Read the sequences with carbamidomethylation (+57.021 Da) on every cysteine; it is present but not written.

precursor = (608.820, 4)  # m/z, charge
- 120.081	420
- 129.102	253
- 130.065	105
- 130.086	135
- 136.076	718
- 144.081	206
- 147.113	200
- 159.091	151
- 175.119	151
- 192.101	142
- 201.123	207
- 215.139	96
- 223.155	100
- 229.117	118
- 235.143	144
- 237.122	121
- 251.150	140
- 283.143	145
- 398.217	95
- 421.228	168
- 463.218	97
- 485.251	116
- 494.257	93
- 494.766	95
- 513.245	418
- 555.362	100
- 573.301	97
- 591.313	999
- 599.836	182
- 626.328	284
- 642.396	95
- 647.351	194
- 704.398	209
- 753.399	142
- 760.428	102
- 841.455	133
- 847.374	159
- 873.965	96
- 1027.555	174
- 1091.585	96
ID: YTVAHLLQ[Deamidated]GGNLHGQAESPLGIR
Assignment confidence: speculative, 35%
Could also be: YTVAHLLQGGNLHGQAESPLGIR isolated at M+1, speculative, 25%; anything else, tentative, 40%
The 1 Da shift has two readings: isotope or deamidation.
Explained peaks for the first candidate:
- 120.081	420 [?]
- 129.102	253 [?]
- 130.065	105 [?]
- 130.086	135 [?]
- 136.076	718 [imm Y]
- 144.081	206 [?]
- 147.113	200 [?]
- 159.091	151 [?]
- 175.119	151 [y1]
- 192.101	142 [?]
- 201.123	207 [?]
- 215.139	96 [?]
- 223.155	100 [?]
- 229.117	118 [?]
- 235.143	144 [?]
- 237.122	121 [a2]
- 251.150	140 [?]
- 283.143	145 [?]
- 398.217	95 [?]
- 421.228	168 [?]
- 463.218	97 [?]
- 485.251	116 [?]
- 494.257	93 [?]
- 494.766	95 [?]
- 513.245	418 [?]
- 555.362	100 [y5]
- 573.301	97 [?]
- 591.313	999 [?]
- 599.836	182 [?]
- 626.328	284 [b12-NH3++]
- 642.396	95 [y6]
- 647.351	194 [?]
- 704.398	209 [?]
- 753.399	142 [y15++]
- 760.428	102 [?]
- 841.455	133 [?]
- 847.374	159 [?]
- 873.965	96 [?]
- 1027.555	174 [y10]
- 1091.585	96 [?]

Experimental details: The analysed material came from Homo sapiens. Sample conditions: run type: fraction series; strain: HEK293; material: cells; dose: 250 µg peptide; fraction: 06. Dissociation method: HCD.